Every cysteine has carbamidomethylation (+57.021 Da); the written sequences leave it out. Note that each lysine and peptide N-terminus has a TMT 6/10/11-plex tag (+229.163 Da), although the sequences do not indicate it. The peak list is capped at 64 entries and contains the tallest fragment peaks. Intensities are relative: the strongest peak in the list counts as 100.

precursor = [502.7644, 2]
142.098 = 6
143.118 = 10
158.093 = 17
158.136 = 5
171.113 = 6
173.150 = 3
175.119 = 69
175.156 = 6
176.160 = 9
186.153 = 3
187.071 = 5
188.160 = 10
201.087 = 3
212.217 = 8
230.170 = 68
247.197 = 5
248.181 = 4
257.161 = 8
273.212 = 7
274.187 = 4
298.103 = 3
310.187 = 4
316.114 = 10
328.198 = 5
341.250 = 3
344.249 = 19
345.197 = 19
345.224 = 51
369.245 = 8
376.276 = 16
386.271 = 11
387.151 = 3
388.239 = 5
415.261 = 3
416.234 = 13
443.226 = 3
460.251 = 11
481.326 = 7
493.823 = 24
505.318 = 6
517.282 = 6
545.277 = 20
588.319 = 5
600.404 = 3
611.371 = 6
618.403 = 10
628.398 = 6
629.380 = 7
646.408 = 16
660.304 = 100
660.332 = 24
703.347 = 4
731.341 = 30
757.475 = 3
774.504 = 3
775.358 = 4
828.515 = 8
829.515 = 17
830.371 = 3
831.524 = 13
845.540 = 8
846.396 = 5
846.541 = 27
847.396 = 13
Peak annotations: 175.12 is y1, 274.19 is y2, 345.22 is y3, 460.25 is y4, 660.33 is y6, 345.20 is b1, 416.23 is b2, 545.28 is b3, 660.30 is b4, 731.34 is b5, 158.09 is y1-NH3, 257.16 is y2-NH3, 328.20 is y3-NH3, 443.23 is y4-NH3, 388.24 is a2, 517.28 is a3, 703.35 is a5, 143.12 is internal-AV-CO, 171.11 is internal-AV, 187.07 is internal-DA, 201.09 is internal-AE, 298.10 is internal-AED-H2O, 316.11 is internal-AED, 387.15 is internal-AEDA, 230.17 is cleaved tag
Putative IDs:
1. DAEDAVR	99%
Error: +0.5 ppm; Bonds covered: 6 of 6; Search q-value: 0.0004; Source protein: Serine/arginine-rich splicing factor 7 (Srsf7, Q8BL97); Location: 88-94; Organism: Mus musculus; Precursor neutral mass: 1003.514 Da

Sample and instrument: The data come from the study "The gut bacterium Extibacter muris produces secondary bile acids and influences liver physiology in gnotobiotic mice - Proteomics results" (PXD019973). This one is from Mus musculus. Experimental condition: material: liver. Protease for the digest: trypsin. Data were collected on Q Exactive HF.